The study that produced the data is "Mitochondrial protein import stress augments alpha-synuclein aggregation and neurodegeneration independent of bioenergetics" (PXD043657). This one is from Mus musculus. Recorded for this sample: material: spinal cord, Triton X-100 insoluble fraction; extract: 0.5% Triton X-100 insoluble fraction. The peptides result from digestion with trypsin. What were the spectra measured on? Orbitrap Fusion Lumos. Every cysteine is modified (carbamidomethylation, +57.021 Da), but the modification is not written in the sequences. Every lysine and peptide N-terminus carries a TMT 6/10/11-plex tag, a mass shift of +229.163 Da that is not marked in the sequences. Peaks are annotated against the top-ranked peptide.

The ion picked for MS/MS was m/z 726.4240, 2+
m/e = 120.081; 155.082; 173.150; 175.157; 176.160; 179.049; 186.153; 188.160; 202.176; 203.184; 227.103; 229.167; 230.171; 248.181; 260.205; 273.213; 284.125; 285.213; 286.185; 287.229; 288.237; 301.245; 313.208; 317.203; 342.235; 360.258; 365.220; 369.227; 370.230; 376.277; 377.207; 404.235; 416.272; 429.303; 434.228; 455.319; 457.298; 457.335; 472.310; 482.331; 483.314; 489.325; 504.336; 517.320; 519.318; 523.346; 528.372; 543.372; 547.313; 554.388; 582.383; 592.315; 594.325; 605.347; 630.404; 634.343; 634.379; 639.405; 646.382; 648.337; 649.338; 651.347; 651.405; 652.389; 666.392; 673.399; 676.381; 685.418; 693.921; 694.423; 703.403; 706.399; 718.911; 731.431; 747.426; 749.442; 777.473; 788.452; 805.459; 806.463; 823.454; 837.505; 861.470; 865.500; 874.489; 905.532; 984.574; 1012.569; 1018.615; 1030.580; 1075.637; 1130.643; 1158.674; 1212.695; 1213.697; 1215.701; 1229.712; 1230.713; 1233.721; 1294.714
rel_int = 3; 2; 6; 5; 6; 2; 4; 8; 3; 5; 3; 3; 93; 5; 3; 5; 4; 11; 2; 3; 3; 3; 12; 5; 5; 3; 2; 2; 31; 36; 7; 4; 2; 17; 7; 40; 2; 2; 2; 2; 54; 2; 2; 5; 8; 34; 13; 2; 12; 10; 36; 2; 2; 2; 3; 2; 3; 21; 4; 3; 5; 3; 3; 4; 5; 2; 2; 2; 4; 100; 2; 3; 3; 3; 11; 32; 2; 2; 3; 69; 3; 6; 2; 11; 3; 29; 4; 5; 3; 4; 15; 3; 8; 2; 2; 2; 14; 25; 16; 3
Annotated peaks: 120.081 -> Imm-F, 230.171 -> tag ion, 284.125 -> int(GPE), 370.230 -> b(2)-CH4SO, 376.277 -> y(1), 377.207 -> b(1), 434.228 -> b(2), 483.314 -> b(3)-CH4SO, 519.318 -> a(3), 523.346 -> y(2), 547.313 -> b(3), 582.383 -> b(4)-CH4SO, 634.379 -> y(3)-H2O, 639.405 -> b(5)-CH4SO, 646.382 -> b(4), 652.389 -> y(3), 694.423 -> precursor-CH4SO^2, 703.403 -> b(5), 731.431 -> y(4)-H2O, 749.442 -> y(4), 788.452 -> y(5)-H2O, 806.463 -> y(5), 865.500 -> b(7)-CH4SO, 905.532 -> y(6), 1012.569 -> b(8)-CH4SO, 1018.615 -> y(7), 1075.637 -> y(8)
Potential peptides:
1. M[Oxidation]GIVGPEFK (99%)
PTMs: oxidation on M1
Calculated mass: 1450.8260 Da
Mass error: +5.1 ppm
Share of listed intensity explained: 62%
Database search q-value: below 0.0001
Protein match: Plectin (Plec, Q9QXS1)
Protein positions: 4137-4145
Species: Mus musculus
Precursor neutral mass: 1450.833 Da
Order taken from the database: none
Likely co-fragmented peptide: SSIIFAGGDK (2+, m/z 726.93): 404.235 -> b(2), 517.320 -> b(3), 605.347 -> y(4), 630.404 -> b(4), 676.381 -> y(5), 777.473 -> b(5), 823.454 -> y(6)